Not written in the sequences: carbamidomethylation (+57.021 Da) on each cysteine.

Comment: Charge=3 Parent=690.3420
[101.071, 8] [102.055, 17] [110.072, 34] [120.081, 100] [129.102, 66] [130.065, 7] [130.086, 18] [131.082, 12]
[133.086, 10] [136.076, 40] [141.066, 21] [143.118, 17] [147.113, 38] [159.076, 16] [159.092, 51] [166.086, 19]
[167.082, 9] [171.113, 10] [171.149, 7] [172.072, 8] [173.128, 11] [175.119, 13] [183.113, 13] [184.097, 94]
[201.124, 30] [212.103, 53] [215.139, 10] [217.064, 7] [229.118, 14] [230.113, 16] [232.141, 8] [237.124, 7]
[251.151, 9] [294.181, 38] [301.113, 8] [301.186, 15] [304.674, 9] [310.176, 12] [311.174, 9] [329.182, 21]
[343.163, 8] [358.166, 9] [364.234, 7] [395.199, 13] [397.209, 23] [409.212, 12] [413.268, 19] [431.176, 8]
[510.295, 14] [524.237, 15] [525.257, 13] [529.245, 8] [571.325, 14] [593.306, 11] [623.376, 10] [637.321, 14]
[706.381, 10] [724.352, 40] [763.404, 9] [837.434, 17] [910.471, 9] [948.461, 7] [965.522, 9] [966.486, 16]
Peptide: GTAVVNGEFK[+100.0160]ELSLDDFK
How sure: 99%
Theoretical neutral mass: 2068.0001 Da
Precursor error: +2.0 ppm
Matched intensity: 47%
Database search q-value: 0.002
Neutral mass: 2068.004 Da
Residues the ladder does not order: G1-T2, V5-K10
Peak labels: y1 at 147.113; y2 at 294.181; y3 at 409.212; y4 at 524.237; y5 at 637.321; y6 at 724.352; y7 at 837.434; y8 at 966.486; b2 at 159.076; b3 at 230.113; b4 at 329.182; y1-H2O at 129.102; y1-NH3 at 130.086; y8-H2O at 948.461; b2-H2O at 141.066; b3-H2O at 212.103; b4-H2O at 311.174; a2 at 131.082; a4 at 301.186; internal NGE at 301.113; internal SLDD at 431.176; E immonium at 102.055; F immonium at 120.081

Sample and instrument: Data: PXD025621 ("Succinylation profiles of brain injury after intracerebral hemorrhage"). Species sampled: Mus musculus. Conditions of this sample: strain: C57BL/6; material: brain tissue; treatment: sham (saline injection); time: 3 days after surgery; extract: succinyllysine-enriched peptides. Cleavage enzyme: trypsin. Instrument = Q Exactive HF; fragmentation = HCD.